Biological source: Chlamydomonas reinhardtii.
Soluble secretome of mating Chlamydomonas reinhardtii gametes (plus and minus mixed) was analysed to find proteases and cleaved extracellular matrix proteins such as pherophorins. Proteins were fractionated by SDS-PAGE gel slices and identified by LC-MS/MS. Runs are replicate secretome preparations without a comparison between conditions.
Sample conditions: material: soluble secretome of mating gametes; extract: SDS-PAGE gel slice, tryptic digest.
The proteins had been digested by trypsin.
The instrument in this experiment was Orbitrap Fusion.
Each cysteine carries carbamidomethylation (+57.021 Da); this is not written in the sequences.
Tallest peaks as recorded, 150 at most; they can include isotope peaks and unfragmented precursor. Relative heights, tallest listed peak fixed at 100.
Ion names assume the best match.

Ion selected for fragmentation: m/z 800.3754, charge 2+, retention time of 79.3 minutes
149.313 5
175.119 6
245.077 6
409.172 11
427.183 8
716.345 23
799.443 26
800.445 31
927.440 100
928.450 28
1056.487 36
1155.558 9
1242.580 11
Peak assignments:
- 175.12: y1
- 716.35: y6
- 927.44: y8
- 1056.49: y9
- 1155.56: y10
- 1242.58: y11
- 245.08: b2
- 427.18: b4-H2O
- 928.45: y8 isotope
Leading candidate: EDLSVEPNPGSWNR
Reliability: almost certain, 99%
Alternatives: none in contention
Modified residues: none
Molecular formula: C68H102N20O25
Calculated mass: 1598.7325 Da
Mass error: +2.3 ppm
Matched intensity: 76%
Protein: Carboxypeptidase (CHLRE_01g011300v5, A0A2K3E5K9)
Protein's organism: Chlamydomonas reinhardtii